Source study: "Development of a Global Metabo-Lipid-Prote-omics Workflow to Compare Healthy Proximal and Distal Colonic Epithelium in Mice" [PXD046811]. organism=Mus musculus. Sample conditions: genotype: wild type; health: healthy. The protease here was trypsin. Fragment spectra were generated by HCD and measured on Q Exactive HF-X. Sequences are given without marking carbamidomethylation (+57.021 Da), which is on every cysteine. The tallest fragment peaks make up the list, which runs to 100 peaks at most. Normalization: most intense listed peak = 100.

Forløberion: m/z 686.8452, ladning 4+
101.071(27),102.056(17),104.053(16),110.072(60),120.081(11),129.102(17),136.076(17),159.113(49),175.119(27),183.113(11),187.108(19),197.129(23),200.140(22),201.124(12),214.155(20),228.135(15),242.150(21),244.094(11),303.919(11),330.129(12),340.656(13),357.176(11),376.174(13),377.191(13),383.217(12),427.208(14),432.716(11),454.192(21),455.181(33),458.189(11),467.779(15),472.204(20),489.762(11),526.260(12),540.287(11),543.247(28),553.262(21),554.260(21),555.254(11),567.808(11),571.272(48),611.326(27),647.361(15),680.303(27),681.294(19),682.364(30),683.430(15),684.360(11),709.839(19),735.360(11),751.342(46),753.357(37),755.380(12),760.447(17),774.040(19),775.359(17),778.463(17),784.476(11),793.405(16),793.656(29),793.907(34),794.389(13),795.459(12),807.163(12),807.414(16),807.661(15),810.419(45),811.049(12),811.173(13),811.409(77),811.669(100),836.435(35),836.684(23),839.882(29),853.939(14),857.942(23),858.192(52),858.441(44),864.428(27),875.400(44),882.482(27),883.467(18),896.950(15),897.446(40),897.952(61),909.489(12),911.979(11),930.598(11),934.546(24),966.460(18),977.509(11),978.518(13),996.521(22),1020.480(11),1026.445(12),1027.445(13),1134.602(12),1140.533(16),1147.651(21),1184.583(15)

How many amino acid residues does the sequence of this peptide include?
Residue count: 24.

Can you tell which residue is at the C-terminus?
Arginine (R)

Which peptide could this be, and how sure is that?
YRLSFTDHPTAEMEAISLAALHDR
Confidence: very strong, 99%
Also possible: none

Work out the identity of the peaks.
102.056 is immonium E, 104.053 is immonium M, 110.072 is immonium H, 120.081 is immonium F, 136.076 is immonium Y, 175.119 is y1, 427.208 is y3, 540.287 is y4, 611.326 is y5, 682.364 is y6, 709.839 is b12^2+, 755.380 is y14-NH3^2+, 775.359 is b13^2+, 839.882 is b14^2+, 853.939 is y16-H2O^2+, 875.400 is b15^2+, 882.482 is y8, 966.460 is b17-H2O^2+, 1020.480 is b8
Likely interfering peptide: RPIPGGLSVGMSVYIQGMAK/3 at m/z 687.71, with 778.463 is b8, 810.419 is y7, 909.489 is y8, 934.546 is b10, 996.521 is y9, 1184.583 is y11